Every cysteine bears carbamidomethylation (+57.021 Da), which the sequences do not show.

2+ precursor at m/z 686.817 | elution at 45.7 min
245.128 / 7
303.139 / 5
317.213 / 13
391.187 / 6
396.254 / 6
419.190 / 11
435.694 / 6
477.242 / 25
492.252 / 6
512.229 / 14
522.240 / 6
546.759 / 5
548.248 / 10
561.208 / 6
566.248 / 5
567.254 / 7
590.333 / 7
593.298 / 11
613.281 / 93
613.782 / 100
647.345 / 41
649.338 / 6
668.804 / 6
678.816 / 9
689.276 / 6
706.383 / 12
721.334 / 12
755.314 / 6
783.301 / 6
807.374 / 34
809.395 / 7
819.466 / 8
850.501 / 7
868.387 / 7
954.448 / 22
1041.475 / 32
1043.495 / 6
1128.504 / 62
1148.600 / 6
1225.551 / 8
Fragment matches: 245.13 -> b2+, 317.21 -> y3+, 419.19 -> b4+, 477.24 -> y4+, 512.23 -> y9-H2O++, 548.25 -> b5-H2O+, 566.25 -> b5+, 590.33 -> y5+, 613.28 -> y11++, 613.78 -> y11++ iso1, 647.35 -> y6+, 783.30 -> b7+, 807.37 -> y7+, 954.45 -> y8+, 1041.48 -> y9+, 1128.50 -> y10+, 1225.55 -> y11+
Best hit: FPSSFCGICGLK - 99%
PTMs: only the fixed ones
Elemental formula: C61H93N15O17S2
Share of listed intensity explained: 75%
Bonds covered: 9 of 11
Measured neutral mass: 1371.619 Da

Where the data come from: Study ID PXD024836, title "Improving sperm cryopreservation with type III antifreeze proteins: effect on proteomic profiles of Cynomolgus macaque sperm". Recorded for this sample: organism: Macaca fascicularis; material: sperm. Digested with trypsin. The mass spectrometer was timsTOF Pro.